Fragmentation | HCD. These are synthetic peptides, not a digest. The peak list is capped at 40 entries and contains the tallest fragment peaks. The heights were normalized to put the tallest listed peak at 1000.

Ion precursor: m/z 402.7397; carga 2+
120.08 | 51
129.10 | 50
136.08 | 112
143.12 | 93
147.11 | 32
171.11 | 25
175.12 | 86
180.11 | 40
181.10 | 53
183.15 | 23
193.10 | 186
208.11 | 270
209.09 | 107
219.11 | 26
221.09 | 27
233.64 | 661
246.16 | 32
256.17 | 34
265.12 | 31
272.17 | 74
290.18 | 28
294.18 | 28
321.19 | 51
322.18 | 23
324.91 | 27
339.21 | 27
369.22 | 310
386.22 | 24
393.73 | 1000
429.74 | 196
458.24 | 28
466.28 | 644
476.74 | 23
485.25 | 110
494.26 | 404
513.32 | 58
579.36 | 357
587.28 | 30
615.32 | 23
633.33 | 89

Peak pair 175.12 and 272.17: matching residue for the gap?
The match is proline (P): gap 97.05, residue mass 97.05.

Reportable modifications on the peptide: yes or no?
No modification to report.

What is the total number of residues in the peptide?
Number of residues: 7.

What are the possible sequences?
QPLPPPR, probability 98%

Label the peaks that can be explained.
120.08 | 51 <?>
129.10 | 50 <?>
136.08 | 112 <?>
143.12 | 93 <?>
147.11 | 32 <?>
171.11 | 25 <?>
175.12 | 86 <y1>
180.11 | 40 <?>
181.10 | 53 <?>
183.15 | 23 <?>
193.10 | 186 <?>
208.11 | 270 <b2-18>
209.09 | 107 <b2-17>
219.11 | 26 <?>
221.09 | 27 <?>
233.64 | 661 <y4(2+)>
246.16 | 32 <?>
256.17 | 34 <?>
265.12 | 31 <?>
272.17 | 74 <y2>
290.18 | 28 <y5(2+)>
294.18 | 28 <?>
321.19 | 51 <b3-18>
322.18 | 23 <b3-17>
324.91 | 27 <?>
339.21 | 27 <b3>
369.22 | 310 <y3>
386.22 | 24 <?>
393.73 | 1000 <prec-18(2+)>
429.74 | 196 <?>
458.24 | 28 <?>
466.28 | 644 <y4>
476.74 | 23 <?>
485.25 | 110 <?>
494.26 | 404 <?>
513.32 | 58 <?>
579.36 | 357 <y5>
587.28 | 30 <?>
615.32 | 23 <?>
633.33 | 89 <?>

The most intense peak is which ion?
Assignment for m/z 393.73: prec-18(2+), i.e. the whole peptide after loss of water.

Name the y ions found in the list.
y1, y2, y3, y4 and y5.